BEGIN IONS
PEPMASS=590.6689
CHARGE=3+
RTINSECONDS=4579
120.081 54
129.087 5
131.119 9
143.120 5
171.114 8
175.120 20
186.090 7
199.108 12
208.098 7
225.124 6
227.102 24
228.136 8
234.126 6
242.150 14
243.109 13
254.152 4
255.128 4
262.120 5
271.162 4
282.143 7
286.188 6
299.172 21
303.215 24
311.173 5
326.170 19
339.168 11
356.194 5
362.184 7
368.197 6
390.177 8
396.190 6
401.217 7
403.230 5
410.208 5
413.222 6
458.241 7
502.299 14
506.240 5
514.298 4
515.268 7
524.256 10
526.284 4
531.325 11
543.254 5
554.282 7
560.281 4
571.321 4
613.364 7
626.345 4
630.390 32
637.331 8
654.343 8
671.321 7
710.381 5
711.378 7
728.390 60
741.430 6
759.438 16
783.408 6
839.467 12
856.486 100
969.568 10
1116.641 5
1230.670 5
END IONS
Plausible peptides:
1) IQGIGANFIPEVLDRK, probability 0.99
Formula: C80H132N22O23 | Precursor error: +0.7 ppm | Backbone bonds with an ion: 10 of 15 | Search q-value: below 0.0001 | Stretches of unproven order: I1-Q2, I4-A6, L13-D14, R15-K16
Identified fragments: {"120.081": "F immonium", "171.114": "int(GI)", "199.108": "int(PE-CO)", "225.124": "b2-NH3", "227.102": "int(PE)", "228.136": "int(GIG)", "234.126": "int(NF-CO)", "242.150": "b2", "243.109": "int(GAN)", "262.120": "int(NF)", "282.143": "b3-NH3", "286.188": "y2-NH3", "299.172": "b3", "303.215": "y2", "326.170": "int(PEV)", "356.194": "int(QGIG)", "390.177": "int(GANF)", "401.217": "y3-NH3", "514.298": "y4-NH3", "531.325": "y4", "554.282": "int(PEVLD)", "613.364": "y5-NH3", "630.390": "y5", "637.331": "b7-NH3", "710.381": "int(PEVLDR)", "741.430": "y6-H2O", "759.438": "y6", "783.408": "b8-H2O", "839.467": "y7-NH3", "856.486": "y7", "969.568": "y8", "1116.641": "y9", "1230.670": "y10"}

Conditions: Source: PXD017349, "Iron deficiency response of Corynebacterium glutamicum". The analysed material came from Corynebacterium glutamicum ATCC 13032. The study examines how the soil bacterium Corynebacterium glutamicum adjusts its proteome to iron limitation during growth in glucose minimal medium. Wild-type cells were grown with regular (36 µM) or low (1 µM) iron in biological triplicates, with technical replicates, and harvested in late exponential phase. They were analysed by shotgun nanoLC-MS/MS and SWATH-MS quantification. Proteolysis was carried out with trypsin. Measurements were performed with TripleTOF 6600 as the instrument.